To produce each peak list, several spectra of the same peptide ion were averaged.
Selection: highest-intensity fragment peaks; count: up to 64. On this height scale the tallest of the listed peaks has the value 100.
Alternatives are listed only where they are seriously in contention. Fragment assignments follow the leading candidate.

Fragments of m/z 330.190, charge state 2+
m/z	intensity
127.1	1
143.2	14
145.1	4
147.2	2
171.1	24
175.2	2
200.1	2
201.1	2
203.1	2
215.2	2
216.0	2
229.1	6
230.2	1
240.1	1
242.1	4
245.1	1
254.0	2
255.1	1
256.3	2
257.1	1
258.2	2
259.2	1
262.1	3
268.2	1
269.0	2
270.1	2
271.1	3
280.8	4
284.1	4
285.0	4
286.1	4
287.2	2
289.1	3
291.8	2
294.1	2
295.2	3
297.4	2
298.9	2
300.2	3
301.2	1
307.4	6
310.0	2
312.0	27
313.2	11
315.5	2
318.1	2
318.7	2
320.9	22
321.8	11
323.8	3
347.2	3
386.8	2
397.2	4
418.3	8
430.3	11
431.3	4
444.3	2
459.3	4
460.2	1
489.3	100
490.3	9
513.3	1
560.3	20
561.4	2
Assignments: y3 = 347.2 | y4 = 418.3 | y5 = 489.3 | y6 = 560.3 | b2 = 171.1 | b3 = 242.1 | b4 = 313.2 | b4-H2O = 295.2 | a2 = 143.2 | y5 13C = 490.3 | y6 13C = 561.4
Best hit: VAAAAEK, fairly high, 95%
Modified residues: none | Elemental formula: C28H50N8O10 | Calculated monoisotopic mass: 658.3650 Da | Share of listed intensity explained: 51% | Bonds covered: 4 of 6 | Order not fixed by the main ion series: A5-K7

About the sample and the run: The analysed material came from Schizosaccharomyces pombe. Tandem mass spectra were obtained by CID. Low-resolution MS/MS; allow 0.5 m/z on fragment masses.